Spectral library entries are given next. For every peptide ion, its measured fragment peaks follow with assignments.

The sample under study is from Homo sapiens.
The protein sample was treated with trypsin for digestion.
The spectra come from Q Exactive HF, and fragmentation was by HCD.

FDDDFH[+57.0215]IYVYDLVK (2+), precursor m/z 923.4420
129.102:62%(y1-H2O)  130.087:38%(y1-NH3)  136.076:51%(immonium Y)
147.113:78%(y1)  167.093:51%  169.134:7%
175.119:17%  183.149:10%  185.091:8%
185.165:11%  199.108:11%  201.124:9%(int. DL-CO)
226.155:9%  227.103:31%  228.132:8%
229.118:9%(int. DL)  235.107:11%(a2)  240.135:10%
244.129:9%  244.167:11%  246.181:31%(y2)
247.108:10%  251.104:8%(int. YD-CO)  256.128:41%
263.104:14%(b2)  278.113:8%  279.098:34%(int. YD)
280.172:9%  323.207:17%  324.463:8%
327.167:32%  336.119:52%  346.176:10%
359.265:15%(y3)  378.126:10%(b3)  392.183:11%(int. YDL)
493.155:13%(b4)  499.338:16%  537.260:11%
566.364:41%  567.306:11%  572.216:10%
603.829:13%(y9(2+))  654.317:12%  677.368:16%(y10(2+))
806.310:45%(a6)  834.304:100%(b6)  848.403:14%
899.483:45%(y7)  919.403:29%  927.462:17%
947.391:88%(b7)  1013.556:16%  1069.481:13%
1110.452:61%(b8)  1168.558:15%  1206.659:16%(y9)
1209.517:45%(b9)  1210.543:27%  1386.693:32%
1487.601:55%(b11)  1488.607:56%(b11 iso1)  1600.676:15%(b12)
1601.724:16%
Assignment confidence: 0.90